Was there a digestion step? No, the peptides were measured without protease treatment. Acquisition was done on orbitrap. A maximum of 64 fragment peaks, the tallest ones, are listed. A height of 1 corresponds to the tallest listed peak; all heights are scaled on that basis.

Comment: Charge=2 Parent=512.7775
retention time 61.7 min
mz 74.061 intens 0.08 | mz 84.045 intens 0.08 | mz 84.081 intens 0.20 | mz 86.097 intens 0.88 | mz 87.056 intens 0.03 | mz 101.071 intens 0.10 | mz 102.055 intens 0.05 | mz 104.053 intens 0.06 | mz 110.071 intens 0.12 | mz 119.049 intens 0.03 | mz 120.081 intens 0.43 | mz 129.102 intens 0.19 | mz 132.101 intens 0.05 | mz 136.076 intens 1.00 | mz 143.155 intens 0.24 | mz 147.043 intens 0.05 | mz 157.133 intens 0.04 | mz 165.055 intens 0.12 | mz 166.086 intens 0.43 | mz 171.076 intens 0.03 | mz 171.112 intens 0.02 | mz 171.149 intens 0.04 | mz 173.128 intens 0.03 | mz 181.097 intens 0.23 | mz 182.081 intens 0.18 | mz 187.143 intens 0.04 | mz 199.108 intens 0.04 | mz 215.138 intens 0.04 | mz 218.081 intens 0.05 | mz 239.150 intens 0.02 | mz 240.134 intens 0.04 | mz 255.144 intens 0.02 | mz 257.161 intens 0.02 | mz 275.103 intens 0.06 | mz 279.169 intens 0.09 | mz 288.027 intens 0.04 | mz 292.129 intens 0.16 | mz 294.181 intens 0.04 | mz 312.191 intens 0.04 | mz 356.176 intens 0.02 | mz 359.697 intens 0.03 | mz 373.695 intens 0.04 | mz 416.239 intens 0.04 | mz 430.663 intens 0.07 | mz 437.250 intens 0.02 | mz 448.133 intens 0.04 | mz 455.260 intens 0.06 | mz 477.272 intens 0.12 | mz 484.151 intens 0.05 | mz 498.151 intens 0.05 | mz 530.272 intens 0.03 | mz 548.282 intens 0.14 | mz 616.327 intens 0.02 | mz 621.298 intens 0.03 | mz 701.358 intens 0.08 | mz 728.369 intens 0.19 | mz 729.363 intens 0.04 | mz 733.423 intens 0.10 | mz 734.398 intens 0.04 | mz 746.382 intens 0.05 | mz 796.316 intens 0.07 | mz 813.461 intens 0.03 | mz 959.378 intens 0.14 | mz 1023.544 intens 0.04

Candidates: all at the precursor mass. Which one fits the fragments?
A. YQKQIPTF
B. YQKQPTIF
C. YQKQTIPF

B
Matched b and y ions stand at 5 for A, 8 for B and 5 for C.

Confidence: strong
Fragment matches: 74.06 is imm(T); 84.05 is imm(Q-NH3); 84.08 is imm(K-NH3); 86.10 is imm(L/I); 101.07 is imm(Q); 120.08 is imm(F); 136.08 is imm(Y); 166.09 is y1; 171.11 is int PT-CO; 181.10 is int PT-H2O; 187.14 is int TI-CO; 199.11 is int PT; 215.14 is int TI; 257.16 is int QK; 275.10 is b2-NH3; 279.17 is y2; 292.13 is b2; 294.18 is int PTI-H2O; 312.19 is int PTI; 373.70 is b6++; 455.26 is int KQPT; 477.27 is y4; 530.27 is b4-H2O; 548.28 is b4; 728.37 is b6-H2O; 729.36 is b6-NH3; 733.42 is y6; 746.38 is b6